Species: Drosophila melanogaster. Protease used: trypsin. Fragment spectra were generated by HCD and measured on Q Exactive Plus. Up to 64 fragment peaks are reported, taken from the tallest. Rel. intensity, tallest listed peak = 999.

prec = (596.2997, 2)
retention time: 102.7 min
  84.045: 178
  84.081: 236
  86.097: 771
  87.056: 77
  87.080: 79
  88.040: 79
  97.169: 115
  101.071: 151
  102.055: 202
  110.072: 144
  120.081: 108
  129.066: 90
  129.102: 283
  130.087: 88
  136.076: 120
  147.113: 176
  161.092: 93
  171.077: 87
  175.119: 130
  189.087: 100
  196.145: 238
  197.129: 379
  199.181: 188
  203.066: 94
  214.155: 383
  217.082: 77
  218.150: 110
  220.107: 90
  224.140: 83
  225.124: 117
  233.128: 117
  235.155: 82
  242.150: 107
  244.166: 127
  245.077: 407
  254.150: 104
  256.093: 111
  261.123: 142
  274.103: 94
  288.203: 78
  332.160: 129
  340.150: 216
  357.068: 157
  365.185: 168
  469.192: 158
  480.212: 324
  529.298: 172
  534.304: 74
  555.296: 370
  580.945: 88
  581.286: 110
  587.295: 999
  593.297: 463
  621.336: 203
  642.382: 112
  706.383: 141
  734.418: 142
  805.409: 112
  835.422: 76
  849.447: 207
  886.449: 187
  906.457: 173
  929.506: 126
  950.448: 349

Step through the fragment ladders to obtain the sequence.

From precursor m/z 596.2997 and charge 2+, the neutral mass comes to 1190.585 Da.

y ladder, starting at 19.018 for water plus a proton, read from the C-terminus:
y1 147.113: +128.095 = K
y2 218.150: +71.037 = A
y3 365.185: +147.035 = M(+15.99)
y4 480.212: +115.027 = D
y5 593.297: +113.085 = L/I
y6 706.383: +113.086 = L/I
y7 835.422: +129.039 = E
y8 950.448: +115.026 = D
Between the last y ion and the whole peptide (MH+): 241.14 = a gap (could be L/I + Q, in either order)

Putting the steps together: {241.14}DELLDM(ox)AK. This is not a full sequence. L = Leu or Ile.

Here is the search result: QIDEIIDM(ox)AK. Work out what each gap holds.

Gap 241.14 -> QI (241.143)
The peptide's calculated mass is 1190.585 Da.

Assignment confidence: 99%
Annotated peaks: 147.11 (y1); 218.15 (y2); 365.19 (y3); 480.21 (y4); 593.30 (y5); 706.38 (y6); 835.42 (y7); 950.45 (y8); 242.15 (b2); 129.10 (y1-H2O); 130.09 (y1-NH3); 529.30 (y5-CH4SO); 642.38 (y6-CH4SO); 886.45 (y8-CH4SO); 224.14 (b2-H2O); 225.12 (b2-NH3); 340.15 (b3-NH3); 469.19 (b4-NH3); 101.07 (a1); 214.16 (a2); 587.30 (precursor-H2O(2+)); 217.08 (DE-CO internal); 245.08 (DE internal); 84.05 (imm(E-H2O)); 84.08 (imm(K-NH3)); 86.10 (imm(L/I)); 88.04 (imm(D)); 102.06 (imm(E))
Further peaks fit a co-eluting peptide: DSAADLSPYVR/2 at m/z 597.29, with 175.12 (y1); 203.07 (b2); 274.10 (b3); 534.30 (y4); 621.34 (y5); 734.42 (y6); 849.45 (y7)